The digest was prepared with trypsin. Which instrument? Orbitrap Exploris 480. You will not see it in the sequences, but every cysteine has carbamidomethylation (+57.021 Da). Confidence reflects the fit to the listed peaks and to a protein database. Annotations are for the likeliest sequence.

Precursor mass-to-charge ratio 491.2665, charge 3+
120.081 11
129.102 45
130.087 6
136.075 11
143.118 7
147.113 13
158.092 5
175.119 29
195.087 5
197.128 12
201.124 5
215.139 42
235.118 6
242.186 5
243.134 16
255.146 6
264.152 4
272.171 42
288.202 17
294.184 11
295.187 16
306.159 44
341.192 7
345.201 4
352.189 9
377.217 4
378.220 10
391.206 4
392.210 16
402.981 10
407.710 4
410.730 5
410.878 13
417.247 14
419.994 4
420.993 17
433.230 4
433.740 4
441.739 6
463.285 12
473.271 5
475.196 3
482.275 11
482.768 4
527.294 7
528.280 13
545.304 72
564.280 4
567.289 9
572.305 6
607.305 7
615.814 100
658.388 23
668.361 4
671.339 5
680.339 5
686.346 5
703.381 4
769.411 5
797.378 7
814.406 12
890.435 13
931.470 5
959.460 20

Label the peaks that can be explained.
175.119: y1; 288.202: y2; 417.247: y3; 545.304: y4; 658.388: y5; 615.814: y10^2; 242.186: b2; 572.305: b5; 686.346: b6; 814.406: b7; 407.710: b7^2; 528.280: b9^2; 158.092: y1-NH3; 527.294: y4-H2O; 264.152: y4-H2O^2; 769.411: y6-NH3; 441.739: y7-H2O^2; 671.339: y11-NH3^2; 797.378: b7-NH3; 215.139: internal EL-CO; 243.134: internal EL

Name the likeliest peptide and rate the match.
LKNSENQIQELR
How sure: near certain, 99%

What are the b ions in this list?
b2, b5, b6, b7 and b9.

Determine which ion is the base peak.
Identity of m/z 615.814: y10^2 - the last 10 residues (NSENQIQELR), charge 2+.

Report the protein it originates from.
C1q domain-containing protein (LOC127363984, A0A8P4FZY9), residues 62 to 73.